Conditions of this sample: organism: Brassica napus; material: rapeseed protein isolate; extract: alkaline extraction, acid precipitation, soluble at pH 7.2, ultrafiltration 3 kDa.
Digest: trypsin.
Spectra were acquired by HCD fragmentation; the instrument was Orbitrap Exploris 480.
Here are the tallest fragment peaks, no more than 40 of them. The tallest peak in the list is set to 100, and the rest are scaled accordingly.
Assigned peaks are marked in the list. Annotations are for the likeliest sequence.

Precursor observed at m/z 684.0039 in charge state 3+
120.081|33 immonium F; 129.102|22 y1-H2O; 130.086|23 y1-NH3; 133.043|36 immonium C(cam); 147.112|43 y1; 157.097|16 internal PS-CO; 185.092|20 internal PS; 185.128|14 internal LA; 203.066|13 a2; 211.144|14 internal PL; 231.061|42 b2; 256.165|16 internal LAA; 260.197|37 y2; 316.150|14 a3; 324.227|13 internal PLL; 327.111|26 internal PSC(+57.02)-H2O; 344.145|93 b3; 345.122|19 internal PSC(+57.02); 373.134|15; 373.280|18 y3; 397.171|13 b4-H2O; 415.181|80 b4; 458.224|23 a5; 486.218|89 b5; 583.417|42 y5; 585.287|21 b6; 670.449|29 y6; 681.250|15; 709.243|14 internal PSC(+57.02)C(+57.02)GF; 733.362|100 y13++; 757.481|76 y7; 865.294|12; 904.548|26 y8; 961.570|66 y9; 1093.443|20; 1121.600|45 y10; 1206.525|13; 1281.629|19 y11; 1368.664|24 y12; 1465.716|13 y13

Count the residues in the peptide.
19 residues in total.

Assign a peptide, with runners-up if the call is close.
DDLAAVPSC(+57.02)C(+57.02)GFSSPLLIK (confident, 99%)

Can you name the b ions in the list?
b2, b3, b4, b5 and b6.

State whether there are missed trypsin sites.
Missed cleavages: none.

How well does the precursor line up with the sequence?
That is an error of -0.6 ppm, since the calculated m/z is 684.0043.

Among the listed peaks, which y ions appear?
y1, y2, y3, y5, y6, y7, y8, y9, y10, y11, y12 and y13.